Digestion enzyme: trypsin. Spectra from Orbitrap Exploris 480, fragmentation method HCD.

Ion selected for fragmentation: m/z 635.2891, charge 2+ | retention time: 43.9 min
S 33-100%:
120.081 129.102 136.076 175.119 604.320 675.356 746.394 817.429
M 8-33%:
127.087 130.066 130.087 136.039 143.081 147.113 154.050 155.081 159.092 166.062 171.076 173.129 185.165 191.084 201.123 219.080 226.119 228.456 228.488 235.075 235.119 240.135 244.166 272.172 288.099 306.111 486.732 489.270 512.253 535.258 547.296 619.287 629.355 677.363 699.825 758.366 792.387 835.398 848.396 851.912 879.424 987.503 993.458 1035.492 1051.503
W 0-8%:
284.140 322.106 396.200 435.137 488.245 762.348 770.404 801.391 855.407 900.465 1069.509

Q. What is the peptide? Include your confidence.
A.
- SMSM[Oxidation]AAAGGAFRP - high
- SM[Oxidation]SMAAAGGAFRP - very low

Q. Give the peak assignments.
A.
817.429 y9
675.356 y7
746.394 y8
604.320 y6
120.081 immonium F
191.084 a2
987.503 y11-64
219.080 b2
306.111 b3
288.099 b3-18
272.172 y2
1051.503 y11
547.296 y5
900.465 y10-64
435.137 b4-18

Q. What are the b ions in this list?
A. b2 and b3.